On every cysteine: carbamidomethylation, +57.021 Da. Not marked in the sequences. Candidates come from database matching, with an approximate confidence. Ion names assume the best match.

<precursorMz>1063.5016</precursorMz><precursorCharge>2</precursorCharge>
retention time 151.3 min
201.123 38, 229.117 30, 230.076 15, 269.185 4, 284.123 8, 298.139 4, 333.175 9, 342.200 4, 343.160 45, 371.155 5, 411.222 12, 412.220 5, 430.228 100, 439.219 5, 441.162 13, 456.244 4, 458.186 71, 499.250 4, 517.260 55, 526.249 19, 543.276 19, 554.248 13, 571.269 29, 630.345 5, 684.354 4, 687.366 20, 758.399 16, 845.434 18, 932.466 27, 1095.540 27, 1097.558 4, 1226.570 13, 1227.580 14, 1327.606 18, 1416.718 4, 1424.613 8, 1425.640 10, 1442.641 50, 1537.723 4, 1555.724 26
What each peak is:
y(3): 333.175
y(4): 430.228
y(5): 517.260
y(6): 630.345
y(7): 687.366
y(8): 758.399
y(9): 845.434
y(10): 932.466
y(12): 1226.570
y(13): 1327.606
y(14): 1442.641
y(15): 1555.724
b(2): 229.117
b(3): 343.160
b(4): 458.186
b(5): 571.269
b(6): 684.354
y(4)-H2O: 412.220
y(5)-H2O: 499.250
y(15)-H2O: 1537.723
b(4)-NH3: 441.162
b(5)-NH3: 554.248
a(2): 201.123
a(5): 543.276
int. ND: 230.076
int. PGE: 284.123
int. DLI: 342.200
int. SPGE: 371.155
int. LNDL: 456.244
y(12) isotope: 1227.580
Possible peptides:
- DLNDLIDTMYSSAGLSPGEK: 0.99
Matched intensity: 88%
Bond coverage: 15 of 19
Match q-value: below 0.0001
Neutral mass: 2124.989 Da

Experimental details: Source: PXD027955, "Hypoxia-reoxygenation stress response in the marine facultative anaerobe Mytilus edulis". Sample species: Mytilus edulis. Recorded for this sample: material: digestive gland mitochondria; extract: phosphoprotein enrichment; treatment: hypoxia-reoxygenation (10 min anoxia, 15 min reoxygenation). Protein digestion was performed with trypsin. For these measurements the instrument was Q Exactive.